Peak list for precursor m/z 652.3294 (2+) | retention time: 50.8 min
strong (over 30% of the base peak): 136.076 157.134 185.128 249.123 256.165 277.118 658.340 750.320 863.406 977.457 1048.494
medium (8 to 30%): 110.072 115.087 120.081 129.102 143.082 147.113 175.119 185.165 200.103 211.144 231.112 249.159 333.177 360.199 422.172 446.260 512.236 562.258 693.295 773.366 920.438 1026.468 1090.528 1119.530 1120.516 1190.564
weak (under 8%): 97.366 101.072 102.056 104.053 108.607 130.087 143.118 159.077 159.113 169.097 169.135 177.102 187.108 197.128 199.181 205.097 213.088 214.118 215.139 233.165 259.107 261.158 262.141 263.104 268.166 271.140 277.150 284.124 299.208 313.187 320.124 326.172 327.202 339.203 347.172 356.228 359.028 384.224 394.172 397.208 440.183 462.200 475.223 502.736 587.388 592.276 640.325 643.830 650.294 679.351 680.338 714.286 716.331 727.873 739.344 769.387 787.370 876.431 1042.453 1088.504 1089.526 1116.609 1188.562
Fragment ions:
* 147.113 = y(1) +K
* 262.141 = y(2) +D
* 333.177 = y(3) +A
* 446.260 = y(4) +L
* 658.340 = y(6) +PD
* 773.366 = y(7) +D
* 920.438 = y(8) +F
* 977.457 = y(9) +G
* 1048.494 = y(10) +A
* 1119.530 = y(11) +A
* 1190.564 = y(12) +A
* 185.128 = b(2) +LA
* 256.165 = b(3) +A
* 327.202 = b(4) +A
* 384.224 = b(5) +G
* 129.102 = y(1)-H2O
* 130.087 = y(1)-NH3
* 640.325 = y(6)-H2O
* 157.134 = a(2)
* 299.208 = a(4)
* 356.228 = a(5)
* 115.087 = int(AA-CO)
* 143.082 = int(AA)
* 177.102 = int(GF-CO)
* 200.103 = int(AAG)
* 205.097 = int(GF)
* 213.088 = int(DP)
* 214.118 = int(AAA)
* 263.104 = int(FD)
* 271.140 = int(AAAG)
* 320.124 = int(GFD)
* 326.172 = int(PDL)
* 347.172 = int(AAGF)
* 397.208 = int(PDLA)
* 512.236 = int(PDLAD)
* 120.081 = immonium F
Top candidate: LAAAGFDPDLADK (prob. 0.99)
PTMs: none
Molecular formula: C58H90N14O20
Precursor error: -1.0 ppm
Bond coverage: 11 of 12
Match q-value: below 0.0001
Organism: Paracoccus denitrificans
Order taken from the database: P8-D9
Looks chimeric with: EFYLGMSDQGR, charge 2, m/z 651.79; its peaks: y(1) 175.119, b(2) 277.118, y(3) 360.199, b(3) 440.183, y(4) 475.223, y(5) 562.258, y(6) 693.295, y(7) 750.320, y(8) 863.406, y(9) 1026.468

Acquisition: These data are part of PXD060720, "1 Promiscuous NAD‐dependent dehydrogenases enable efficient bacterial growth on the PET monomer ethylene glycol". The biological material was derived from Paracoccus denitrificans SD1. Experimental condition: material: cells. Proteins were cut into peptides with trypsin. Instrument = Orbitrap Exploris 480; fragmentation = HCD.